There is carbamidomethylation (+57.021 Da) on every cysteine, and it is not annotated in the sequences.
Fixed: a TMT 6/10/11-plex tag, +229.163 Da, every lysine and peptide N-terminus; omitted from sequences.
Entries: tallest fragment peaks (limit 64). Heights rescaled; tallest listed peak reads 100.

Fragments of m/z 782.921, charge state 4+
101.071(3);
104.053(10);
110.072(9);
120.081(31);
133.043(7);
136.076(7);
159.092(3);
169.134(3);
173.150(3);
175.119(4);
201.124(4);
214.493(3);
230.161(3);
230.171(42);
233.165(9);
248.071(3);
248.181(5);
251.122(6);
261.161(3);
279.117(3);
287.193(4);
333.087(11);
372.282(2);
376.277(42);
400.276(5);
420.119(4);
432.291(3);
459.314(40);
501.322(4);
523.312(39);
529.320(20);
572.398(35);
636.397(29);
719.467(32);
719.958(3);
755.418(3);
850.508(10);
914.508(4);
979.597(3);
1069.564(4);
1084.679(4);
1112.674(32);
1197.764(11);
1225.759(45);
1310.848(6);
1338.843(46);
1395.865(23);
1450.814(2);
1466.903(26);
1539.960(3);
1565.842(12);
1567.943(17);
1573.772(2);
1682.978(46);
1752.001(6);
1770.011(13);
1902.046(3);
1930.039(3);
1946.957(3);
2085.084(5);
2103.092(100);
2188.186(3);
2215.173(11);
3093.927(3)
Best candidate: GLEPEKIIGATDSCGDLMFLM[Oxidation]K
Reliability: 0.99
Calculated mass: 3127.6576 Da
Bond coverage: 17 of 21
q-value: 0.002
Species: Homo sapiens
Precursor neutral mass: 3127.655 Da
Residues the ladder does not order: P4-E5, G15-L17, M18-F19
Fragment assignments:
b_8+	1338.843
b_12+	1682.978
b_7+	1225.759
y_1+	376.277
tag ion	230.171
y_2-CH4SO+	459.314
y_2+	523.312
y_3-CH4SO+	572.398
b_6+	1112.674
y_4-CH4SO+	719.467
Imm-F	120.081
y_3+	636.397
b_10+	1466.903
b_9+	1395.865
b_3+	529.320
b_11+	1567.943
b_13+	1770.011
int. CGD	333.087
a_7+	1197.764
b_17+	2215.173
y_5-CH4SO+	850.508
Imm-M	104.053
int. FL-CO	233.165
Imm-C(cam)	133.043
int. MF-CO	251.122
b_13-H2O+	1752.001
a_8+	1310.848
b_2+	400.276
a_6+	1084.679
int. DSCG	420.119
a_3+	501.322
y_5+	914.508
b_1+	287.193
b_14+	1930.039
a_11+	1539.960
int. FL	261.161
int. SC	248.071
b_5+	755.418
int. MF	279.117
a_14+	1902.046
a_2+	372.282

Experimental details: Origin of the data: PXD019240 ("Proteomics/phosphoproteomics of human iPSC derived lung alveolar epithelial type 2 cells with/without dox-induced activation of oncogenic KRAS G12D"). The sample under study is from Homo sapiens. Proteins were digested with trypsin. MS/MS acquired on Q Exactive HF-X. The peak lists were processed by MaxQuant, which moves fragments of known charge to their 1+ m/z.